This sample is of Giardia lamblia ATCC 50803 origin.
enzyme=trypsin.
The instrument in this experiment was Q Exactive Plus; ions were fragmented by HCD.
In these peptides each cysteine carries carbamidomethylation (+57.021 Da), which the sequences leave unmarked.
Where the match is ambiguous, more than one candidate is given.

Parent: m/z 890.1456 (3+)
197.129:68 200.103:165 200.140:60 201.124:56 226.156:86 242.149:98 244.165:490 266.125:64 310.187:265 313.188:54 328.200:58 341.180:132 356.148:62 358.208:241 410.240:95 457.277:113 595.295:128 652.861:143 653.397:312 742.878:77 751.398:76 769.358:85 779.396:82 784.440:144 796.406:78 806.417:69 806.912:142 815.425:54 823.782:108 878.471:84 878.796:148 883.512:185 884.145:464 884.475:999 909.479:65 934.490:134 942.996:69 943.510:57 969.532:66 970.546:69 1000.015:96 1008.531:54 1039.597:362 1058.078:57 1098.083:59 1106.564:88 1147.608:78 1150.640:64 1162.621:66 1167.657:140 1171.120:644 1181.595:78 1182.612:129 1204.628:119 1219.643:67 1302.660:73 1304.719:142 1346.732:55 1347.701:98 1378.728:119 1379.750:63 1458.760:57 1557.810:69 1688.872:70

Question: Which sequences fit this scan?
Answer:
  QAKPEEIQQAIQHQGVVMPVVNPK: 0.99

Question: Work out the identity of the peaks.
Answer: 197.129 -> internal PV | 200.103 -> b2 | 200.140 -> internal AK | 226.156 -> y2-H2O | 242.149 -> internal IQ | 244.165 -> y2 | 266.125 -> internal QH | 310.187 -> b3-H2O | 313.188 -> internal QAI | 328.200 -> b3 | 341.180 -> y3-NH3 | 356.148 -> internal PEE | 358.208 -> y3 | 410.240 -> internal PVVN | 457.277 -> y4 | 652.861 -> y12++ | 653.397 -> y6 | 742.878 -> b13-NH3++ | 751.398 -> b13++ | 779.396 -> b7-NH3 | 784.440 -> y7 | 806.417 -> b14-H2O++ | 806.912 -> b14-NH3++ | 815.425 -> b14++ | 823.782 -> y22+++ | 883.512 -> y8 | 884.145 -> parent-H2O+++ | 884.475 -> parent-NH3+++ | 934.490 -> b17-NH3++ | 942.996 -> b17++ | 1000.015 -> b18-NH3++ | 1008.531 -> b18++ | 1039.597 -> y10 | 1058.078 -> y19++ | 1098.083 -> b20-NH3++ | 1147.608 -> b21-NH3++ | 1150.640 -> y11-NH3 | 1162.621 -> y21-NH3++ | 1167.657 -> y11 | 1171.120 -> y21++ | 1204.628 -> b22-NH3++ | 1219.643 -> b11-NH3 | 1304.719 -> y12 | 1347.701 -> b12-NH3